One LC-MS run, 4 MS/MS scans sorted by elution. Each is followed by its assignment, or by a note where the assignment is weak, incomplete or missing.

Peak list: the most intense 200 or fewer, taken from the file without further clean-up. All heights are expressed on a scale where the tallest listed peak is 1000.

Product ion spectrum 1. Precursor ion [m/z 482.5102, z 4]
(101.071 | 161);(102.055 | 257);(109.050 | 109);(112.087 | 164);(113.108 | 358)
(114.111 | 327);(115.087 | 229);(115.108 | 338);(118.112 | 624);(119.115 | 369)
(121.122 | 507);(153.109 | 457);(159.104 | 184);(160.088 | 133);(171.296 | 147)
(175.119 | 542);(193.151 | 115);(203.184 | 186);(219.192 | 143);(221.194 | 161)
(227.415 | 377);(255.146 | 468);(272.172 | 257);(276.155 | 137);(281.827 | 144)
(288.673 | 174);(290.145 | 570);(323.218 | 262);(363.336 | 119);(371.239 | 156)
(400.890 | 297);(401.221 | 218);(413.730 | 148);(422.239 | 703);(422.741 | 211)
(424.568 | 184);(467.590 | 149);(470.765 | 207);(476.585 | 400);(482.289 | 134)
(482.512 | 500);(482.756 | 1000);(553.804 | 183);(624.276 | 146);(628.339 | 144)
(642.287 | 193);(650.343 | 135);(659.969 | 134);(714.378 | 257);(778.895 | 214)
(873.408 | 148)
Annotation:
- 422.24: b(4)-NH3^2
- 118.11: reporter ion
- 175.12: y(1)
- 121.12: reporter ion
- 482.51: precursor^4
- 255.15: y(2)-NH3
- 476.59: b(9)^3
- 119.12: reporter ion
- 113.11: reporter ion
- 115.11: reporter ion
- 114.11: reporter ion
- 272.17: y(2)
- 714.38: b(9)^2
- 102.06: Imm-E
- 778.90: b(10)^2
- 422.74: b(4)-NH3^2 isotope
- 470.77: b(5)-NH3^2
- 288.67: b(2)^2
- 112.09: Imm-R-NH3
- 101.07: Imm-Q
- 371.24: y(3)
- 873.41: y(7)
- 628.34: y(5)
- 650.34: b(8)^2
Putative peptide: [+304.2054]-RDQRPPC[+71.0371]AQEVPR, probability 70%; else none of these, probability 30%

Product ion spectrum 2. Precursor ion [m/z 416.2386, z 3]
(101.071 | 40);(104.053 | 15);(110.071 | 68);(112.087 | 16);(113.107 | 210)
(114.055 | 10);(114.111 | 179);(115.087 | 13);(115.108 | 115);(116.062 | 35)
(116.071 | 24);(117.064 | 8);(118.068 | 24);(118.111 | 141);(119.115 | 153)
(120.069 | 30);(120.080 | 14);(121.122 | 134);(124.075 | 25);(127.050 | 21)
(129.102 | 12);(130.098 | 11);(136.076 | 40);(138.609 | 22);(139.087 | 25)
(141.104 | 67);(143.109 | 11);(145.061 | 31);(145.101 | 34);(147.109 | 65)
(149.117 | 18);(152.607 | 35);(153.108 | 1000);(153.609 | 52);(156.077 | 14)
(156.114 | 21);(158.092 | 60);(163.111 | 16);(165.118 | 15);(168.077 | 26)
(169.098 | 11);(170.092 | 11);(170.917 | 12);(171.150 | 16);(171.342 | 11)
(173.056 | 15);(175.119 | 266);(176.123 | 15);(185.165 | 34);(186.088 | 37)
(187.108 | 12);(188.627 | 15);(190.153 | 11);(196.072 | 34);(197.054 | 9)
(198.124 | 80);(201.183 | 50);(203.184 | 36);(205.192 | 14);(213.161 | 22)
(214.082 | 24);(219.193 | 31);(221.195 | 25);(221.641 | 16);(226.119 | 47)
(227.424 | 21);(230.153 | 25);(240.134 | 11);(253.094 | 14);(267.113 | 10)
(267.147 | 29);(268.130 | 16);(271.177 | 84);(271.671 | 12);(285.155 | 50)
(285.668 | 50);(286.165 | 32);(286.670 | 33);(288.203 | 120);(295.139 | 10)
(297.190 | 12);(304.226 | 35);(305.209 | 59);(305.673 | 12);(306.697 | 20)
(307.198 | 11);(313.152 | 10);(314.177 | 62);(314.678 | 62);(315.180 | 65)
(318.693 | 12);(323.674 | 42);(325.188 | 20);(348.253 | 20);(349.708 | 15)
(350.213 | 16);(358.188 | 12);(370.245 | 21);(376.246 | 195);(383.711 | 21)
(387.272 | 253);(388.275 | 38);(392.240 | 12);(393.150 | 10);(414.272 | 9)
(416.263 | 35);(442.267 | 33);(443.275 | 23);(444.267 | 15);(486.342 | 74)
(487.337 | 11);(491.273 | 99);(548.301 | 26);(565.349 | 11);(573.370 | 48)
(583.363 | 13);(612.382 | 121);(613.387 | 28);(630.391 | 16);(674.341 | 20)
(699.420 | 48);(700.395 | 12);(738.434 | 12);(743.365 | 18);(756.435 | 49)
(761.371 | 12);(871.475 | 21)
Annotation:
- 175.12: y(1)
- 387.27: y(3)
- 113.11: reporter ion
- 376.25: b(1)
- 114.11: reporter ion
- 119.12: reporter ion
- 118.11: reporter ion
- 121.12: reporter ion
- 612.38: y(6)-H2O
- 288.20: y(2)
- 115.11: reporter ion
- 491.27: b(2)
- 271.18: y(2)-NH3
- 486.34: y(4)
- 158.09: y(1)-NH3
- 756.44: y(8)
- 573.37: y(5)
- 699.42: y(7)
- 388.28: y(3) isotope
- 196.07: int. S[-18.0106]GS-H2O
- 613.39: y(6)-H2O isotope
- 548.30: b(3)
- 214.08: int. S[-18.0106]GS
- 871.48: y(9)
- 370.25: y(3)-NH3
- 674.34: b(5)
- 348.25: a(1)
- 306.70: y(6)-H2O^2
- 743.37: b(6)-H2O
- 112.09: Imm-R-NH3
- 630.39: y(6)
- 350.21: y(7)^2
- 176.12: y(1) isotope
- 738.43: y(8)-H2O
- 761.37: b(6)
- 307.20: y(6)-H2O^2 isotope
- 313.15: int. S[-18.0106]GSV
Putative peptide: [+304.2054]-ADGS[-18.0106]GSVVLR, probability 75%; else [+304.2054]-ADGSGS[-18.0106]VVLR, probability 10%; else none of these, probability 15%

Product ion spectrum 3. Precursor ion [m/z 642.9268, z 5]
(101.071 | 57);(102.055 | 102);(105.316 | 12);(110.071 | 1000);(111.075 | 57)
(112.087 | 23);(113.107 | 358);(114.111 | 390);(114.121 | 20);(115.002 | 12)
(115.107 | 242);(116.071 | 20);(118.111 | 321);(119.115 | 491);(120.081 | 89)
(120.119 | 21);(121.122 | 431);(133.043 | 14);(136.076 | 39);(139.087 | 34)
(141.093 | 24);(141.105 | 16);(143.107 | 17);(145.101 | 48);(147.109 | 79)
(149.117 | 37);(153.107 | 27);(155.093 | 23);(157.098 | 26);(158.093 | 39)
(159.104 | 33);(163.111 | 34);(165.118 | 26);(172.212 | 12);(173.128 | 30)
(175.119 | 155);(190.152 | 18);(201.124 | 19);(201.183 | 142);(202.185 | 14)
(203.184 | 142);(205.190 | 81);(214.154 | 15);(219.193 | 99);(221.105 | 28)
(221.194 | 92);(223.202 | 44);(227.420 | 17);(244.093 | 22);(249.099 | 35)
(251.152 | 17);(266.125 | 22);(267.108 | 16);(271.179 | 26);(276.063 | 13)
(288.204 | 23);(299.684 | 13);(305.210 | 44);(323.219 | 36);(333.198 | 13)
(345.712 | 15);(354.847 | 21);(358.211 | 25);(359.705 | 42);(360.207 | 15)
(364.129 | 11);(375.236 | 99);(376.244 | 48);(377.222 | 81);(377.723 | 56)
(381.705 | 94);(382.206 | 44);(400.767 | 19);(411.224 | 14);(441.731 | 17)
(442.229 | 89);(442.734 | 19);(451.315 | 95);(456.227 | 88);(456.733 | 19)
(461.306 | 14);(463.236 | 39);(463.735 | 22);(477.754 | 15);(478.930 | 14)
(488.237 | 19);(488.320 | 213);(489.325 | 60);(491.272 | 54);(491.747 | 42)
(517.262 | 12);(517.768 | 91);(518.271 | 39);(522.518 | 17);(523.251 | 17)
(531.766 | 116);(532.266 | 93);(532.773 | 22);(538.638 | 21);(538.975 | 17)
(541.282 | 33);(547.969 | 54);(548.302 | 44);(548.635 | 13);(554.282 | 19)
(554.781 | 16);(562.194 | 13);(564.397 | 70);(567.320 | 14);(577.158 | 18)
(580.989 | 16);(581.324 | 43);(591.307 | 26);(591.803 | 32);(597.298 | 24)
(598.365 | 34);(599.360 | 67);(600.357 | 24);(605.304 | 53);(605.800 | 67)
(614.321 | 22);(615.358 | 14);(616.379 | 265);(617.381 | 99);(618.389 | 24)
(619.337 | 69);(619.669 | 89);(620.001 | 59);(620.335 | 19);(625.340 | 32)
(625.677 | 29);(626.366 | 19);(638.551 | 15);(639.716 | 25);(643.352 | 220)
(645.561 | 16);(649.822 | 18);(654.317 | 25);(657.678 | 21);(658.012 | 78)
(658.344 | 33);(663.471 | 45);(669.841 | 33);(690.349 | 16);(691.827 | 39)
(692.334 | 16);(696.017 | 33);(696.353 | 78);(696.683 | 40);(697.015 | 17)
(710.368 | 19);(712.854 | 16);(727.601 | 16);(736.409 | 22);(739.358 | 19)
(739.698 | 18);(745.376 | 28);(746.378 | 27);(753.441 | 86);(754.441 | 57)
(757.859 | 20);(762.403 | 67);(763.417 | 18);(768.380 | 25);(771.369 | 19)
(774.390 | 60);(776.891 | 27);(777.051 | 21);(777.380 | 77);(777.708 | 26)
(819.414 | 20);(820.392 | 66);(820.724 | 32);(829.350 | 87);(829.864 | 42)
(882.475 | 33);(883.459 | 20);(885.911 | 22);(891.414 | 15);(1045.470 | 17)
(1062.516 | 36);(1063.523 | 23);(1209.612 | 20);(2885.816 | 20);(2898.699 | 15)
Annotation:
- 110.07: Imm-H
- 119.12: reporter ion
- 121.12: reporter ion
- 114.11: reporter ion
- 113.11: reporter ion
- 118.11: reporter ion
- 616.38: y(5)
- 115.11: reporter ion
- 488.32: y(4)
- 175.12: y(1)
- 531.77: b(6)^2
- 102.06: Imm-E
- 375.24: y(3)
- 617.38: y(5) isotope
- 381.71: b(4)^2
- 532.27: b(6)^2 isotope
- 619.67: b(10)^3 isotope
- 753.44: y(6)
- 377.22: y(6)^2
- 619.34: b(10)^3
- 599.36: y(5)-NH3
- 762.40: b(4)
- 605.80: b(7)^2 isotope
- 489.33: y(4) isotope
- 620.00: b(10)^3 2nd isotope
- 111.08: Imm-H isotope
- 754.44: y(6) isotope
- 101.07: Imm-Q
- 377.72: y(6)^2 isotope
- 491.27: b(2)
- 547.97: b(8)^3
- 605.30: b(7)^2
- 382.21: b(4)^2 isotope
- 548.30: b(8)^3 isotope
- 305.21: tag ion
- 581.32: b(9)^3 isotope
- 158.09: y(1)-NH3
- 463.24: b(5)^2
- 136.08: Imm-Y
- 1062.52: b(6)
- 249.10: int. EH-H2O
- 598.37: y(5)-H2O
- 882.48: y(7)
- 173.13: int. LS-CO
- 745.38: b(4)-NH3
- 746.38: b(4)-NH3 isotope
- 271.18: y(2)-NH3
- 358.21: y(3)-NH3
- 618.39: y(5) 2nd isotope
- 1063.52: b(6) isotope
- 112.09: Imm-R-NH3
- 288.20: y(2)
- 463.74: b(5)^2 isotope
- 244.09: int. EN
- 266.13: int. HQ
- 736.41: y(6)-NH3
- 354.85: b(6)^3
- 120.12: reporter ion
- 1209.61: b(7)
- 114.12: reporter ion
- 201.12: int. LS
- 554.28: y(9)-H2O^2
- 620.34: b(10)^3 3rd isotope
- 523.25: b(6)-NH3^2
- 580.99: b(9)^3
- 267.11: int. EH
- 554.78: y(9)-H2O^2 isotope
- 299.68: y(5)-H2O^2
- 548.64: b(8)^3 2nd isotope
Putative peptide: [+304.2054]-ADRDYHFK[+304.2054]VDNDENEHQLSLR at M+1, probability 75%; else [+304.2054]-ADRDYHFK[+304.2054]VDNDEN[+0.9840]EHQLSLR, probability 15%; else [+304.2054]-ADRDYHFK[+304.2054]VDN[+0.9840]DENEHQLSLR, probability 10%

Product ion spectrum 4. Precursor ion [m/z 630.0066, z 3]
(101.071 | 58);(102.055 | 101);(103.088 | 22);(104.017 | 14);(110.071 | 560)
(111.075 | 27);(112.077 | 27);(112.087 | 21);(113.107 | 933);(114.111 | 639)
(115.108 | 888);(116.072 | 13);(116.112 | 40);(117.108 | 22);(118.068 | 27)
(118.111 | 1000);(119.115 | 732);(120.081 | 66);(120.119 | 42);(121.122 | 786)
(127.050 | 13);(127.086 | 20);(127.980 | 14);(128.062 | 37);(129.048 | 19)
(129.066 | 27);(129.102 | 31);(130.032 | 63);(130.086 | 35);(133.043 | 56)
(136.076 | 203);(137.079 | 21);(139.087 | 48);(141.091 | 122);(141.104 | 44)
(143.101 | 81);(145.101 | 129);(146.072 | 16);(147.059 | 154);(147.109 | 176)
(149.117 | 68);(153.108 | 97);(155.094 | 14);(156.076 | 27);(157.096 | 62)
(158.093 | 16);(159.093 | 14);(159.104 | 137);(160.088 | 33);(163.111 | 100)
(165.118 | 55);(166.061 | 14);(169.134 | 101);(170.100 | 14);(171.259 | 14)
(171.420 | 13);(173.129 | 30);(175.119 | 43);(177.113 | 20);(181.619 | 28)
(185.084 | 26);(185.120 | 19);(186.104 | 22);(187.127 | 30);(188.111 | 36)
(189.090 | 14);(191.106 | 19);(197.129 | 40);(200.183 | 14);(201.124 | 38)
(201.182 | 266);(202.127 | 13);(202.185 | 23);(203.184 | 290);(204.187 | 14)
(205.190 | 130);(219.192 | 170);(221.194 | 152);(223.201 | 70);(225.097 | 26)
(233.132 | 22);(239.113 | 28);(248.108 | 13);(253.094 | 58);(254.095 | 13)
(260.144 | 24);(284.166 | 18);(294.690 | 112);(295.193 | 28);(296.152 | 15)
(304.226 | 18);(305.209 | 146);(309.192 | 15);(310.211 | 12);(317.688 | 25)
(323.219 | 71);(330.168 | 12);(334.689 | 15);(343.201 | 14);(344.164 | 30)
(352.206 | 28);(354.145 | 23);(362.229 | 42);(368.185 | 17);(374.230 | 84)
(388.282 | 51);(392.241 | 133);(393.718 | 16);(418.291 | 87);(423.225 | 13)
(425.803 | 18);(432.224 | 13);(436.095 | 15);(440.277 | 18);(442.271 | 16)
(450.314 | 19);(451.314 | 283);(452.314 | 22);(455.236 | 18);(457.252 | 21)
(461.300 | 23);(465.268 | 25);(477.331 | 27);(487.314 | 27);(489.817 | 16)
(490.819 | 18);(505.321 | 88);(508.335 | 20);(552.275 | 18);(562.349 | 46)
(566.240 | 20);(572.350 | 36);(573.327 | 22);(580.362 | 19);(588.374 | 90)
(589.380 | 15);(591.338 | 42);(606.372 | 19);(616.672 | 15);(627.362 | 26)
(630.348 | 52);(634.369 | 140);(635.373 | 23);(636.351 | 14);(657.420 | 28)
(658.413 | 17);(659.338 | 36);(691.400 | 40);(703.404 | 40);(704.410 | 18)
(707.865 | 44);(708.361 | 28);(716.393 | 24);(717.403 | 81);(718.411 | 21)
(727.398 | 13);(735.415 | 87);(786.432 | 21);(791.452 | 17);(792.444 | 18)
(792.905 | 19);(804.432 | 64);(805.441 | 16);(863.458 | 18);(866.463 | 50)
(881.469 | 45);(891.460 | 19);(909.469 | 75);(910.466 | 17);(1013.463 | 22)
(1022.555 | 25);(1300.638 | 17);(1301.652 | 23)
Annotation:
- 118.11: reporter ion
- 113.11: reporter ion
- 115.11: reporter ion
- 121.12: reporter ion
- 119.12: reporter ion
- 114.11: reporter ion
- 110.07: Imm-H
- 451.31: y(1)
- 136.08: Imm-Y
- 305.21: tag ion
- 634.37: b(3)
- 392.24: b(1)
- 294.69: y(2)^2
- 102.06: Imm-E
- 588.37: y(2)
- 505.32: b(2)
- 735.42: b(4)
- 717.40: b(4)-H2O
- 909.47: b(5)
- 866.46: y(4)
- 881.47: a(5)
- 120.12: reporter ion
- 703.40: y(3)
- 116.11: reporter ion
- 295.19: y(2)^2 isotope
- 352.21: y(3)^2
- 111.08: Imm-H isotope
- 477.33: a(2)
- 487.31: b(2)-H2O
- 1022.56: b(6)
- 1301.65: b(8) isotope
- 635.37: b(3) isotope
- 117.11: reporter ion
- 452.31: y(1) isotope
- 137.08: Imm-Y isotope
- 718.41: b(4)-H2O isotope
- 606.37: a(3)
- 891.46: b(5)-H2O
- 704.41: y(3) isotope
- 1300.64: b(8)
- 910.47: b(5) isotope
- 589.38: y(2) isotope
- 343.20: y(3)-H2O^2
Putative peptide: [+304.2054]-SLETC[+71.0371]LYDHK[+304.2054], probability 90%

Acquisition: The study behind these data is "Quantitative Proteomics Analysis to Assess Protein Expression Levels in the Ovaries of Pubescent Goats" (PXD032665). Biological source: Capra hircus. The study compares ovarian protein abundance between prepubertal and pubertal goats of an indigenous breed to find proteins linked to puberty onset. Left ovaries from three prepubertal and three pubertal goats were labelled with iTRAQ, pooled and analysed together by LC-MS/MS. Sample details: strain: Anhui white goat; material: ovary; itraq mix: prepubertal and pubertal ovaries. Digestion enzyme: trypsin. Mass spectrometer used: Q Exactive HF.